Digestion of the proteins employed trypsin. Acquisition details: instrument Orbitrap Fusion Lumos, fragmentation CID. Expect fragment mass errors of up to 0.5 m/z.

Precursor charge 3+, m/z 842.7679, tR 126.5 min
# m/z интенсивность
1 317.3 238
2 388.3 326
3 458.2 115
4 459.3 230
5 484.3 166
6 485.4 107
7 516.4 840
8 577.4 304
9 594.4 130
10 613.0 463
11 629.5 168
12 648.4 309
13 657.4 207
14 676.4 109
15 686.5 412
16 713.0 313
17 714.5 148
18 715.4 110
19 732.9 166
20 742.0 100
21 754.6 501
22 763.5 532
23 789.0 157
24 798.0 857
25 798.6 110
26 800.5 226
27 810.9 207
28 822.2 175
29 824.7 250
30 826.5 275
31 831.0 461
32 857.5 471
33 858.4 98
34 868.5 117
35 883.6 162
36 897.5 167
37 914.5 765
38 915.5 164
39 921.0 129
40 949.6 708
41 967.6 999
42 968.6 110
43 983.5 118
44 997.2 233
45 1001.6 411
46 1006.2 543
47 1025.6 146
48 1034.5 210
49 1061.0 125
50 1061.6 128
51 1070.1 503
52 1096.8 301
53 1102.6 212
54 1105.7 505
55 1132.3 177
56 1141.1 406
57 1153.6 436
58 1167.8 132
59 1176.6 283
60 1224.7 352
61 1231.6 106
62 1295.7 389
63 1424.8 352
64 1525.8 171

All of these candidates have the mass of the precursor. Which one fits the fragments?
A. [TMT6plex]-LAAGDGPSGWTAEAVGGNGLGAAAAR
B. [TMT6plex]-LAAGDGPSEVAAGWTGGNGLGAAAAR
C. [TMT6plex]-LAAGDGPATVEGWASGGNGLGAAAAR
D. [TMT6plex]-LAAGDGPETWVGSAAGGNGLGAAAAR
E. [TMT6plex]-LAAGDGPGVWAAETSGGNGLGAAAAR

Answer: E

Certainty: firm, 99%
Identified fragments: 317.3 (y3), 388.3 (y4), 459.3 (y5), 516.4 (y6), 629.5 (y7), 686.5 (y8), 800.5 (y9), 857.5 (y10), 914.5 (y11), 1001.6 (y12), 1102.6 (y13), 1231.6 (y14), 657.4 (b5), 714.5 (b6), 868.5 (b8), 967.6 (b9), 484.3 (b9++), 1153.6 (b10), 1224.7 (b11), 1295.7 (b12), 1424.8 (b13), 713.0 (b13++), 1525.8 (b14), 763.5 (b14++), 921.0 (b18++), 1006.2 (b20++), 1034.5 (b21++), 1070.1 (b22++), 1105.7 (b23++), 1141.1 (b24++), 1176.6 (b25++), 897.5 (y11-NH3), 983.5 (y12-H2O), 754.6 (b14-H2O++), 798.0 (b15-H2O++), 826.5 (b16-H2O++), 997.2 (b20-H2O++), 1025.6 (b21-H2O++), 1096.8 (b23-H2O++), 1132.3 (b24-H2O++), 1167.8 (b25-H2O++), 949.6 (b19++ or b9-H2O), 915.5 (y11 isotope), 968.6 (b9 isotope)